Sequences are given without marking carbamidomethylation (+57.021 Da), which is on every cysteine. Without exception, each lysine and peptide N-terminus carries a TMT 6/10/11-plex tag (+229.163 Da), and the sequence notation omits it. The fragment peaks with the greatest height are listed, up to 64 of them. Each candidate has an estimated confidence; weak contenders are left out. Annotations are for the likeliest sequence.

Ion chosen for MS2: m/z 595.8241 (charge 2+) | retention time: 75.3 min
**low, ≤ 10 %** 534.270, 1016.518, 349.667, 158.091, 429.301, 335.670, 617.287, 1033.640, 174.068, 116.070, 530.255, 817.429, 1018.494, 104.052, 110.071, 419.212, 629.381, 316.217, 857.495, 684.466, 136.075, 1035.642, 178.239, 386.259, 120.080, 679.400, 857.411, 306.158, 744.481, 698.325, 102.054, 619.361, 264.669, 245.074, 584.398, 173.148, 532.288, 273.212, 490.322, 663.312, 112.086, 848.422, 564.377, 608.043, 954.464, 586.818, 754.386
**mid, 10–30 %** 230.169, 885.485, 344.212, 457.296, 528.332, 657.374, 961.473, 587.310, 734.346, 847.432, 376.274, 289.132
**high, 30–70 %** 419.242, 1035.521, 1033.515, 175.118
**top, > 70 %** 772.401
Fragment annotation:
- y1 +R, 175.118
- y2 +M, 306.158
- y3 +I, 419.242
- y4 +D, 534.270
- y5 +E, 663.312
- y6 +A, 734.346
- y7 +L, 847.432
- b1 +N, 344.212
- b2 +L, 457.296
- b3 +A, 528.332
- b4 +E, 657.374
- b5 +D, 772.401
- b6 +I, 885.485
- b7 +M, 1016.518
- y1-NH3, 158.091
- y2-NH3, 289.132
- b5-H2O, 754.386
- a1, 316.217
- a2, 429.301
- a4, 629.381
- a6, 857.495
- prec-H2O^2, 586.818
- prec-NH3^2, 587.310
- int ED, 245.074
- imm E, 102.054
- imm M, 104.052
- imm R-NH3, 112.086
- whole tag, 230.169
Best match: NLAEDIMR [high, 99%]
Modified residues: only the fixed ones | Molecular formula: C47[13C]4H88N13[15N]O16S | Monoisotopic mass: 1189.6328 Da | Matched intensity: 65% | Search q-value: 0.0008 | Protein match: Vimentin (VIM, A0ABI7YXG4) | Residues: 177-184 | Protein's organism: Felis catus | Termini: one end was not made by the enzyme | Residues whose order the peaks leave open: none

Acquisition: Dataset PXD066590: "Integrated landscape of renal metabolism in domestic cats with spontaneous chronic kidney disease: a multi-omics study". Material from Felis catus was analysed. Recorded for this sample: material: kidney cortex. Digestion was done with trypsin. Spectrometer: Orbitrap Fusion Lumos.